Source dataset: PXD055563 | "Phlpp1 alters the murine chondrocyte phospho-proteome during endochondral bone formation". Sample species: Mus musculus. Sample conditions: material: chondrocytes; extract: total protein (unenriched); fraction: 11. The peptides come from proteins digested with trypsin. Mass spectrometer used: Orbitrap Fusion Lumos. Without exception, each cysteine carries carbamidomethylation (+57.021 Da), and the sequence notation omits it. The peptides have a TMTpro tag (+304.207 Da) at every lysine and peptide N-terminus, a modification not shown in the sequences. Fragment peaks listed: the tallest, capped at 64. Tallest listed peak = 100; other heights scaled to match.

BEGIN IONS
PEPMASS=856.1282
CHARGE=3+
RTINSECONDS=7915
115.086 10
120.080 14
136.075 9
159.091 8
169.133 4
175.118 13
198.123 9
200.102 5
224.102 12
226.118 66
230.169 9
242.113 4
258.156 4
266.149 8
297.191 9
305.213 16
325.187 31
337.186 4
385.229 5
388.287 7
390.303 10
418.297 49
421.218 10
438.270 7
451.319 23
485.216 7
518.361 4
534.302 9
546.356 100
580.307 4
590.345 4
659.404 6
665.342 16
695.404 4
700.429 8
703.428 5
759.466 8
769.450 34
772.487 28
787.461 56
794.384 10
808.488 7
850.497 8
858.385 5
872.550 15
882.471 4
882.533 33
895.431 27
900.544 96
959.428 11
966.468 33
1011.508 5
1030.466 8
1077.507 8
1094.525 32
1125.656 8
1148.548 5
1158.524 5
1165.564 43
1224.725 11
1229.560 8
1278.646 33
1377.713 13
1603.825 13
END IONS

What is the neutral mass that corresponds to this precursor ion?
With 1.00728 as the proton mass, (m/z − 1.00728) × 3 = 2565.363 Da.

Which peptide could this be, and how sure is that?
1. LQPGSLPQVLAQATEMLYM(ox)R (0.90)
2. LQPGSLPQVLAQATEM(ox)LYMR (0.05)
The fragments leave the site open.

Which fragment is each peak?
[(546.356, "b2"), (900.544, "b6"), (226.118, "internal QP"), (787.461, "b5"), (418.297, "b1"), (1165.564, "y10-CH4SO"), (769.450, "b5-H2O"), (1278.646, "y11-CH4SO"), (966.468, "y8-CH4SO"), (882.533, "b6-H2O"), (1094.525, "y9-CH4SO"), (325.187, "internal PQV"), (895.431, "y7-CH4SO"), (665.342, "y5-CH4SO"), (305.213, "tag ion"), (872.550, "a6"), (175.118, "y1"), (1377.713, "y12-CH4SO"), (224.102, "internal PGS-H2O"), (959.428, "y7"), (1224.725, "b9"), (794.384, "y6-CH4SO"), (390.303, "a1"), (421.218, "y3-CH4SO"), (136.075, "Imm-Y"), (198.123, "internal QP-CO"), (534.302, "y4-CH4SO"), (1030.466, "y8"), (1125.656, "b8"), (700.429, "b4"), (1229.560, "y10"), (759.466, "a5"), (438.270, "internal LPQV"), (485.216, "y3"), (858.385, "y6"), (1158.524, "y9"), (200.102, "internal AQ"), (242.113, "internal PGS"), (258.156, "y2-CH4SO"), (580.307, "internal PGSLPQ"), (518.361, "a2")]

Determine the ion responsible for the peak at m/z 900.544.
At m/z 900.544: b6, corresponding to the first 6 residues (LQPGSL), charge 1+.

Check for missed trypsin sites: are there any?
None.

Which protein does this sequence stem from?
Nuclear cap-binding protein subunit 1 (Ncbp1, Q3UYV9), residues 382 to 401.

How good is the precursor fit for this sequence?
Error +0.3 ppm vs. calculated m/z 856.1279.